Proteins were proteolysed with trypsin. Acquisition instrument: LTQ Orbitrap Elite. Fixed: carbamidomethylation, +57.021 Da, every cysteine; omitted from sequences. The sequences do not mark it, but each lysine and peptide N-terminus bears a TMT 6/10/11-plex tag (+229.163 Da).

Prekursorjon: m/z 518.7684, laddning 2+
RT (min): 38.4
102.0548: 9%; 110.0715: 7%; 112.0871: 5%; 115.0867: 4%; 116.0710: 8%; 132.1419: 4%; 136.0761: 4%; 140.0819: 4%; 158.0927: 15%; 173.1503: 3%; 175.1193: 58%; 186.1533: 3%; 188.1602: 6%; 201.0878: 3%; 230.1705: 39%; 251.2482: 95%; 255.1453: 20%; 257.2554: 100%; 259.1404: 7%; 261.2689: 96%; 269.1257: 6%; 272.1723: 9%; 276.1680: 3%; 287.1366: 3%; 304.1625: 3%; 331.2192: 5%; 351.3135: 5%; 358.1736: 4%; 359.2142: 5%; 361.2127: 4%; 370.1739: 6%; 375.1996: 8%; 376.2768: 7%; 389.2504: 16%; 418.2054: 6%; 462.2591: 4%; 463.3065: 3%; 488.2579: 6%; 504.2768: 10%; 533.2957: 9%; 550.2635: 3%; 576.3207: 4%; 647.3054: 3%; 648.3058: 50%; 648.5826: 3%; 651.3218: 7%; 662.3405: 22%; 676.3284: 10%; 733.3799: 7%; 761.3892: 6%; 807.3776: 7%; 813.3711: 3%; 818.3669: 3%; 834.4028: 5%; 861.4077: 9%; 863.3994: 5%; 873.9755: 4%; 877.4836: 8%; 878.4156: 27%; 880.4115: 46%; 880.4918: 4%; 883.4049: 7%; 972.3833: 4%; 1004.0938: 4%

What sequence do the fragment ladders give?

Precursor m/z = 518.7684, charge = 2+, neutral mass = 1035.522 Da.

We read the y series from the C-terminus, starting from water plus a proton (19.018):
y1 175.1193: +156.1015 = R
y2 304.1625: +129.0432 = E
y3 375.1996: +71.0371 = A
y(n) 676.3284: +301.1288 = an open gap
Step from the last y ion to MH+: 360.20 = M with the terminal +229.16

b ladder as read from the N-terminus, with a proton (1.007) as the base:
b1 361.2127: +360.2054 = M with the terminal +229.16
b2 462.2591: +101.0464 = T
b3 533.2957: +71.0366 = A
b4 662.3405: +129.0448 = E
b5 733.3799: +71.0394 = A
Between the last b ion and the whole peptide (MH+ - H2O): 285.14 = a mass that would fit E + R, or V + W

Peptide: MTAEAER | calculated mass: 1035.522 Da.

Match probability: 99%
Ions assigned: imm. E (102.05), imm. R-NH3 (112.09), y1-NH3 (158.09), y1 (175.12), intact tag (230.17), y2-NH3 (287.14), y2 (304.16), y3-NH3 (358.17), b1 (361.21), y3 (375.20), b2 (462.26), b3 (533.30), b4 (662.34), y6 (676.33), b5 (733.38)